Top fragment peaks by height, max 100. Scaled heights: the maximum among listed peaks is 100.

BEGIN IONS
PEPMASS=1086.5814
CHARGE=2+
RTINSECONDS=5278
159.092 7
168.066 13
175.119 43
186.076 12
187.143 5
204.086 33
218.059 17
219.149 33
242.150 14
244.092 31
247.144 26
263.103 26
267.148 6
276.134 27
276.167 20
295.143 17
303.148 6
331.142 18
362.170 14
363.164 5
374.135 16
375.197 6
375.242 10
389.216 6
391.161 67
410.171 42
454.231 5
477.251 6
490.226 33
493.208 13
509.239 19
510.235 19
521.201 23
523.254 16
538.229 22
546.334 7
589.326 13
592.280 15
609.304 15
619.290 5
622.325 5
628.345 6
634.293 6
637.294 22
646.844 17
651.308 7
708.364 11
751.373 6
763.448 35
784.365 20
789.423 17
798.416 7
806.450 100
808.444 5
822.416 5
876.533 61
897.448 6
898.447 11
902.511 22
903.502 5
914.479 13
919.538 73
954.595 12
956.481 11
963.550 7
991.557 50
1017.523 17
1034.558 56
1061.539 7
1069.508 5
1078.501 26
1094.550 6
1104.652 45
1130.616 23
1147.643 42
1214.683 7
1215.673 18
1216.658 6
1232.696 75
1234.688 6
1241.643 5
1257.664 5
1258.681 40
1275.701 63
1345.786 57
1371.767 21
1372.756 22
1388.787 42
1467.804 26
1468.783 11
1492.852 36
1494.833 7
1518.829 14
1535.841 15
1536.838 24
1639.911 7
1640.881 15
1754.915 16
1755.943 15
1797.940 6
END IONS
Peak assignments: 175.119 = y1 | 276.167 = y2 | 546.334 = y4 | 806.450 = y6 | 919.538 = y7 | 1034.558 = y8 | 1147.643 = y9 | 1275.701 = y10 | 1388.787 = y11 | 1535.841 = y12 | 247.144 = b2 | 375.197 = b3 | 490.226 = b4 | 637.294 = b5 | 784.365 = b6 | 897.448 = b7 | 1797.940 = b14 | 789.423 = y6-NH3 | 902.511 = y7-NH3 | 1017.523 = y8-NH3 | 1130.616 = y9-NH3 | 1258.681 = y10-NH3 | 1371.767 = y11-NH3 | 1518.829 = y12-NH3 | 619.290 = b5-H2O | 219.149 = a2 | 609.304 = a5 | 389.216 = FIQ internal | 391.161 = FQD internal | 410.171 = DFF internal | 523.254 = DFFI internal | 538.229 = FQDF internal | 1536.838 = y12 iso1
Peptide call: VFQDFFIQLDLPYK[Carbamyl]VTR [very likely]
Chemical formula: C104H154N24O27 | Precursor error: +3.1 ppm | Intensity explained: 47% | Bonds covered: 14 of 16 | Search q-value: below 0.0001 | Precursor neutral mass: 2171.148 Da | Stretches of unproven order: V1-F2, P12-Y13

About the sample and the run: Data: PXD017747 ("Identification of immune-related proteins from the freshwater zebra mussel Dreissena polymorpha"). The sample derives from Dreissena polymorpha. Proteolysis was carried out with trypsin. The measurements were made on Q Exactive HF.